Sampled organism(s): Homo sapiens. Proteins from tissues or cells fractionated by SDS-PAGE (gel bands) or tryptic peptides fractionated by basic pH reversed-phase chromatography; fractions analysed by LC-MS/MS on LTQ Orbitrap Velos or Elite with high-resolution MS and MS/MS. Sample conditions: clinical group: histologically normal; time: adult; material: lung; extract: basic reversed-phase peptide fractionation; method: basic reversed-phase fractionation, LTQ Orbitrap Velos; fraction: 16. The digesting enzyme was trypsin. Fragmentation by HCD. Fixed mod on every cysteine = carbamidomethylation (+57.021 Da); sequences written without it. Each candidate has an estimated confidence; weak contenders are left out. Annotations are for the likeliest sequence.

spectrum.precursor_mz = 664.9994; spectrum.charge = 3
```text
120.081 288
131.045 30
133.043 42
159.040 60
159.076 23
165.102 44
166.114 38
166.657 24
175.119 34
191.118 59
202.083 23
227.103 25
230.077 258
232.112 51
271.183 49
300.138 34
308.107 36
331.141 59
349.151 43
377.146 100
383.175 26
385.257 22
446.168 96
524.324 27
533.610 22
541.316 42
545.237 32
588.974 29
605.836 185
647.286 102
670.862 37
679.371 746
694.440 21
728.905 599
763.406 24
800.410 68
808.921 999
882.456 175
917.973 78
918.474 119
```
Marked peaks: 175.119 y1+ +R, 166.114 y2++ +R, 271.183 y4++ +PL, 541.316 y9++, 605.836 y10++ +E, 679.371 y11++ +F, 728.905 y12++ +V, 808.921 y13++ +C, 882.456 y14++ +F, 917.973 y15++ +A, 159.040 b1+ +[Carbamyl]-D, 230.077 b2+ +A, 377.146 b3+ +F, 694.440 y6-NH3+, 670.862 y11-NH3++, 800.410 y13-NH3++, 131.045 a1+, 202.083 a2+, 349.151 a3+, 308.107 internal FC, 120.081 imm. F, 133.043 imm. C(cam), 918.474 y15++ M+1
Match: [Carbamyl]-DAFCVFEQNQGLPLRR 99%
PTMs: carbamylation on the N-terminus; Molecular formula: C86H133N27O26S; Calculated monoisotopic mass: 1991.9636 Da; Error: +6.4 ppm; Matched intensity: 85%; Bond coverage: 10 of 15; Protein: Amine oxidase [copper-containing] 3 (AOC3, Q16853); Location: 427-442; Order taken from the database: Q8-L12, P13-L14